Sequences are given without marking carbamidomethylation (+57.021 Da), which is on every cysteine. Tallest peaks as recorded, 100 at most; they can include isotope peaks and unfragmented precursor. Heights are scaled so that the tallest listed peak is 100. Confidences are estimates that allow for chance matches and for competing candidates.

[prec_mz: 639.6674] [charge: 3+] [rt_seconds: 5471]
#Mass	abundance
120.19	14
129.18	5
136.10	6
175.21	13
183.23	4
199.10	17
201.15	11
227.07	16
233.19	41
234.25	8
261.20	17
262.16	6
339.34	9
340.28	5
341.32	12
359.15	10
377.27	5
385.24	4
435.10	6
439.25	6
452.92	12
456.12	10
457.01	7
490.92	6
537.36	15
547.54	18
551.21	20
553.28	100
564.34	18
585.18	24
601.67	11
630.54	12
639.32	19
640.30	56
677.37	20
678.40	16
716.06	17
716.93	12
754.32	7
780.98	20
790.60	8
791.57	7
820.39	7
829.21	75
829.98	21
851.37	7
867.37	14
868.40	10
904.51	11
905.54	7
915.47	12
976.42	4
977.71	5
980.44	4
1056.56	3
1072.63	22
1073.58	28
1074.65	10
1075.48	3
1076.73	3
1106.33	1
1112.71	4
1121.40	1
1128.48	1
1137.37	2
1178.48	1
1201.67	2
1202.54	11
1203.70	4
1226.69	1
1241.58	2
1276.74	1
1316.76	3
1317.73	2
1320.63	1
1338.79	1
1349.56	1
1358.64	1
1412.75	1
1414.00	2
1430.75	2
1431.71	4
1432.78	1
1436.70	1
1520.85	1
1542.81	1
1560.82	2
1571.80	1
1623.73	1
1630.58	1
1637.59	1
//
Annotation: y1 +R (175.21), y4 +NFK (564.34), y5 +L (677.37), y5(2+) (339.34), y6 +I (790.60), y7 +N (904.51), y7(2+) (452.92), y9 +PA (1072.63), y10 +E (1201.67), y10(2+) (601.67), y11 +D (1316.76), y12 +N (1430.75), y12(2+) (716.06), y14(2+) +PE (829.21), y14(3+) (553.28), b2 +LF (261.20), a2 (233.19), imm. F (120.19), y7 M+1 (905.54), y11 M+1 (1317.73)
Possible peptides:
  LFPENDEPANILNFKR (confident)
Chemical formula: C87H133N23O26
Bonds covered: 10 of 15
From protein: Apolipoprotein Bb, tandem duplicate 1 isoform X1 (apobb.1, A0A8M2B7H0)
Position in protein: 126-141
Taxon: Danio rerio
Residues whose order the peaks leave open: L1-F2, P3-E4, P8-A9, N13-K15

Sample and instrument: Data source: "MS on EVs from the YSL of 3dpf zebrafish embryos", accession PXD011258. The sample originates from Danio rerio. Experimental condition: material: extracellular vesicles. Proteolysis: trypsin. Instrument used: LTQ Orbitrap. Fragmentation used: HCD. Expect fragment mass errors of up to 0.5 m/z.